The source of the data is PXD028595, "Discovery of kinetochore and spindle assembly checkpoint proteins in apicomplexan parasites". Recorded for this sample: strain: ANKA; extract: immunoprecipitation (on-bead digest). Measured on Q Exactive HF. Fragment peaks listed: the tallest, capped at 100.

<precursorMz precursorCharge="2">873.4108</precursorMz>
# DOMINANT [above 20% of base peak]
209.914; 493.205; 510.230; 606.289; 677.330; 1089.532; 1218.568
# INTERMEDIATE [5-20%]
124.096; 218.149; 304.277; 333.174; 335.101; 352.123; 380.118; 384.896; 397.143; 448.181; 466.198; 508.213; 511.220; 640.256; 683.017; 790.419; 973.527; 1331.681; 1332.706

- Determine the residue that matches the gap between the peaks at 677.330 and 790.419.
  A difference of 113.089 is observed; it matches leucine or isoleucine (L/I), residue mass 113.084.

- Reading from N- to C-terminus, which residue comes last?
  That is lysine (K).

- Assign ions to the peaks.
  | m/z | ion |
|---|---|
| 218.149 | y2 +AK |
| 333.174 | y3 +D |
| 493.205 | y4 +C[Carbamidomethyl] |
| 606.289 | y5 +I |
| 677.330 | y6 +A |
| 790.419 | y7 +I |
| 1089.532 | y10 +GNQ |
| 1218.568 | y11 +E |
| 1331.681 | y12 +L |
| 397.143 | b4-H2O |
| 510.230 | b5-H2O |
| 511.220 | b5-NH3 |
| 640.256 | b6-NH3 |
| 1332.706 | y12 iso1 |

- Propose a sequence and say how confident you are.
  ENGNLEGNQIAIC[Carbamidomethyl]DAK 0.99